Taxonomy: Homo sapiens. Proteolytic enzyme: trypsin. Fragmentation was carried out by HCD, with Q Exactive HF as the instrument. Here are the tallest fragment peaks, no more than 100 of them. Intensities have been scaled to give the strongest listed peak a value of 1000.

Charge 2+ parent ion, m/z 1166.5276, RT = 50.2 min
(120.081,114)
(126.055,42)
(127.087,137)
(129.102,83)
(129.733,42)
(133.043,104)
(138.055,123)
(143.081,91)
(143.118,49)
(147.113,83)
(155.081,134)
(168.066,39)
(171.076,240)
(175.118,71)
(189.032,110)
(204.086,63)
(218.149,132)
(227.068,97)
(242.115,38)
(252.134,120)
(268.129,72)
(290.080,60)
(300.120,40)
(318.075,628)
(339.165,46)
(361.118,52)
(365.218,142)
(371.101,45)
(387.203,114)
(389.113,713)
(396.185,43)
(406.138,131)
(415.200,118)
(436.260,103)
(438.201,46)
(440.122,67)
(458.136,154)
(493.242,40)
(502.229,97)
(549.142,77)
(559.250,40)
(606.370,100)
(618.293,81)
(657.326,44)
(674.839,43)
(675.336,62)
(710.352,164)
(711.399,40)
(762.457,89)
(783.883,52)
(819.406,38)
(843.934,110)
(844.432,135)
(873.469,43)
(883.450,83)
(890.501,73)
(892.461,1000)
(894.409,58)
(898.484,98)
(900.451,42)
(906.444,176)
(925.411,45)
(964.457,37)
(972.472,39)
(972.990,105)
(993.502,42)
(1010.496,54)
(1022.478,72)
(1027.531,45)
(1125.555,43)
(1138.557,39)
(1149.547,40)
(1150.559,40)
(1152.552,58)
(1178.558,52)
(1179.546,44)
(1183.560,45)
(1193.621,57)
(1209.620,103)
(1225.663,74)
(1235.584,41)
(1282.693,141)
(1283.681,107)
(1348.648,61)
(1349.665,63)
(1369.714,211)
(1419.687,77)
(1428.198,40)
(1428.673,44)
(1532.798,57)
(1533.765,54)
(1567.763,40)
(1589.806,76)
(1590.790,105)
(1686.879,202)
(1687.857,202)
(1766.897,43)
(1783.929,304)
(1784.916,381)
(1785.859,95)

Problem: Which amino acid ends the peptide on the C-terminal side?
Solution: Lysine, K.

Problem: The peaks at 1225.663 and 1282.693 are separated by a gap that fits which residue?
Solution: A difference of 57.030 is observed; it matches glycine (G), residue mass 57.021.

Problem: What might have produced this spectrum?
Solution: [Formyl]-C[Carbamidomethyl]EAC[Carbamidomethyl]PPGYSGPTHQGVGLAFAK (probable)

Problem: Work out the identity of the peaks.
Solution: 120.081 [F immonium] | 127.087 [internal-PG-CO] | 129.102 [y1-H2O] | 133.043 [C(cam) immonium] | 147.113 [y1] | 155.081 [internal-PG] | 189.032 [b1] | 218.149 [y2] | 242.115 [internal-SGP] | 252.134 [internal-PPG] | 290.080 [a2] | 318.075 [b2] | 361.118 [a3] | 365.218 [y3] | 371.101 [b3-H2O] | 389.113 [b3] | 415.200 [internal-PPGY] | 436.260 [y4] | 502.229 [internal-PPGYS] | 549.142 [b4] | 559.250 [internal-PPGYSG] | 606.370 [y6] | 762.457 [y8] | 843.934 [y17^2+] | 844.432 [y17^2+ isotope] | 873.469 [y9-NH3] | 883.450 [y18-H2O^2+] | 890.501 [y9] | 892.461 [y18^2+] | 972.472 [y19^2+] | 1225.663 [y12] | 1282.693 [y13] | 1369.714 [y14] | 1532.798 [y15] | 1589.806 [y16] | 1686.879 [y17] | 1766.897 [y18-NH3] | 1783.929 [y18]